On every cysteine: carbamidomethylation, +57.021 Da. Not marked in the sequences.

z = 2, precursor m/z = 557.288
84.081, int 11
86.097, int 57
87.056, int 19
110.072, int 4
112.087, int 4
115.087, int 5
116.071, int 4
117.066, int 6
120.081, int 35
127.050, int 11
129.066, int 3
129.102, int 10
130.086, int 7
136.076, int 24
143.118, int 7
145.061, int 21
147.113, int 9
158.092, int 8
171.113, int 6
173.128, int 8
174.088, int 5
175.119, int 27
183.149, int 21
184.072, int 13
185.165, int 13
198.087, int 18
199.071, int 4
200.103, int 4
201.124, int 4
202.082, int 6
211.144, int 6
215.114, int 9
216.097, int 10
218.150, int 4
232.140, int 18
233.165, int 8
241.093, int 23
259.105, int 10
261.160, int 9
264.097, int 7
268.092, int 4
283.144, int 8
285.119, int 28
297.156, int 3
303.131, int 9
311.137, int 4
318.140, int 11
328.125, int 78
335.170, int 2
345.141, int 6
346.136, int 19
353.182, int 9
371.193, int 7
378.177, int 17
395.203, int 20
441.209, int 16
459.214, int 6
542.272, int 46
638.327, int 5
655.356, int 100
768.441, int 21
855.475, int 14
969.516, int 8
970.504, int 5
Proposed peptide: [+43.0058]-TNSILFYGR (prob. 0.99)
PTMs: carbamylation on the N-terminus | Theoretical neutral mass: 1112.5615 Da | Cleavages seen: 8 of 8 | Order not shown by the fragments: none
Labelled peaks: 175.12 is y1, 232.14 is y2, 395.20 is y3, 542.27 is y4, 655.36 is y5, 768.44 is y6, 855.48 is y7, 969.52 is y8, 145.06 is b1, 259.11 is b2, 346.14 is b3, 158.09 is y1-NH3, 215.11 is y2-NH3, 378.18 is y3-NH3, 638.33 is y5-NH3, 241.09 is b2-H2O, 328.13 is b3-H2O, 441.21 is b4-H2O, 117.07 is a1, 318.14 is a3, 173.13 is internal SI-CO, 174.09 is internal NS-CO, 184.07 is internal NS-H2O, 201.12 is internal SI, 202.08 is internal NS, 233.17 is internal LF-CO, 261.16 is internal LF, 283.14 is internal FY-CO, 311.14 is internal FY, 86.10 is Imm-L/I, 87.06 is Imm-N, 112.09 is Imm-R-NH3, 120.08 is Imm-F, 136.08 is Imm-Y

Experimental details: Sample organism: Homo sapiens. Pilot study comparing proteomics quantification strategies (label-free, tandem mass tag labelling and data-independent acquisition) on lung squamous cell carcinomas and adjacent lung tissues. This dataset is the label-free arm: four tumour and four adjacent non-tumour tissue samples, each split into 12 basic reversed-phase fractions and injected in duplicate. The sample: material: lung tissue; clinical group: lung squamous cell carcinoma tumor; method: label-free LC-MS/MS, Q Exactive, basic reversed-phase fractionation; fraction: bRPLC fraction 12. The protein sample was treated with trypsin for digestion. The data were collected using HCD fragmentation.